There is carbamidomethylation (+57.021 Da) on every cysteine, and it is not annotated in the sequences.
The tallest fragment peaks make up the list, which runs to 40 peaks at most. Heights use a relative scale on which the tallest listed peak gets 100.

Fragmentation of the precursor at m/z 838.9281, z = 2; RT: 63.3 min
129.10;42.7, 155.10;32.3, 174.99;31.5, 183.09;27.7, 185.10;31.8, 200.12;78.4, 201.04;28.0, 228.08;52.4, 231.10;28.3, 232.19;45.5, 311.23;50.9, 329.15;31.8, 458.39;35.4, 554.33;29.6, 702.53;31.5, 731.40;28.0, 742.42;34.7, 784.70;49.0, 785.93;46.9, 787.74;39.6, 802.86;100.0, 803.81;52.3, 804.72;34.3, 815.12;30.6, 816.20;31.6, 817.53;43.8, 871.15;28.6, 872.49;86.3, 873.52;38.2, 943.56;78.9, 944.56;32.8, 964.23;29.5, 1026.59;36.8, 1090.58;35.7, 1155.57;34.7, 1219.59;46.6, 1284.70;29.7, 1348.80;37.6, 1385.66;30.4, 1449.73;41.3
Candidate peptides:
1. NLTEEM[Oxidation]AGLD[Methyl]EIIAK, 0.35
2. NLTEEM[Oxidation]AGLDE[Methyl]IIAK, 0.25
3. NLTEEM[Oxidation]AGLDEIIAK[Methyl], 0.15
Positional isomers that this scan does not fully resolve.
Fragment matches (best match):
m/z 129.10: y1-H2O+
m/z 200.12: a2+
m/z 228.08: b2+
m/z 311.23: b3-H2O+
m/z 329.15: b3+
m/z 702.53: y6+
m/z 872.49: y8+
m/z 873.52: y8+ 13C
m/z 943.56: y9+
m/z 944.56: y9+ 13C
m/z 1090.58: y10+
m/z 1219.59: y11+
m/z 1348.80: y12+
m/z 1449.73: y13+

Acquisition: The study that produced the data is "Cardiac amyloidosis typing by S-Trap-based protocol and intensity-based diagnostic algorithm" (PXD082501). Sample from Homo sapiens. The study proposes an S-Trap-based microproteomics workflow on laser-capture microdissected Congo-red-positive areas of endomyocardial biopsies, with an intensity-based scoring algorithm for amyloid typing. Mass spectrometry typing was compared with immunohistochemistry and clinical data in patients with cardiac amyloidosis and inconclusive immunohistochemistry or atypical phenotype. Experimental condition: material: endomyocardial biopsy, amyloid-rich microdissected area; clinical group: cardiac amyloidosis; extract: S-Trap tryptic digest. Protease: trypsin. Setup: Orbitrap Fusion, HCD. MS2 resolution: low (0.5 m/z tolerance).